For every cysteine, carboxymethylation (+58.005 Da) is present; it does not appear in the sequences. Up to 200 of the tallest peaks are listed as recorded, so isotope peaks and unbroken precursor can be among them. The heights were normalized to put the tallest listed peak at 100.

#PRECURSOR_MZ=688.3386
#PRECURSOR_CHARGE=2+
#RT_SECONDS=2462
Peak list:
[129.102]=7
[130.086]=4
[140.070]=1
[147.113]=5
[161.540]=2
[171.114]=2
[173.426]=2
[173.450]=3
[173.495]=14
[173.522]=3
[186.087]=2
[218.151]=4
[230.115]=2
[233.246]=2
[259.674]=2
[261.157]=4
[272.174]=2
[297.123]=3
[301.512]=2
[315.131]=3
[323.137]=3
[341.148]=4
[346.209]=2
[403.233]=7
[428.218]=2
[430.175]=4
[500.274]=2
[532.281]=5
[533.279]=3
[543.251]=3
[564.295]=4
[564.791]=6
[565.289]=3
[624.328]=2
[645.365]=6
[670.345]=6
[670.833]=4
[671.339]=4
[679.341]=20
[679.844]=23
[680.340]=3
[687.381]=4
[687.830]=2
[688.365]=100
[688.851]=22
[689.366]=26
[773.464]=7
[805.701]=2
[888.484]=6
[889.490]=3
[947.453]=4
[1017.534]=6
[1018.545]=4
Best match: ETQEDKLEGGAAK, secure
Mass error: -0.0 ppm
Intensity explained: 37%
Bonds covered: 9 of 12
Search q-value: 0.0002
From protein: Band 4.1-like protein 2 (EPB41L2, O43491)
Stretches of unproven order: E1-Q3, G10-A11
Fragment matches: y1 at 147.11 | y2 at 218.15 | y4 at 346.21 | y5 at 403.23 | y6 at 532.28 | y7 at 645.37 | y8 at 773.46 | y9 at 888.48 | y10 at 1017.53 | y1-H2O at 129.10 | y1-NH3 at 130.09 | y11-H2O++ at 564.30 | y11-NH3++ at 564.79 | b3-H2O at 341.15 | parent-H2O++ at 679.34 | parent-NH3++ at 679.84 | int(GGA) at 186.09 | int(TQ) at 230.12 | int(EGGA) at 315.13 | y6 iso1 at 533.28 | y11-NH3++ iso1 at 565.29 | parent-NH3++ iso1 at 680.34 | y9 iso1 at 889.49 | y10 iso1 at 1018.55

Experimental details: Species of origin: Homo sapiens. The sample: material: immortalized podocytes, streptavidin pulldown; treatment: BioID bait Rac1; genotype: wild type. For digestion, trypsin was used. Instrument: Orbitrap Fusion.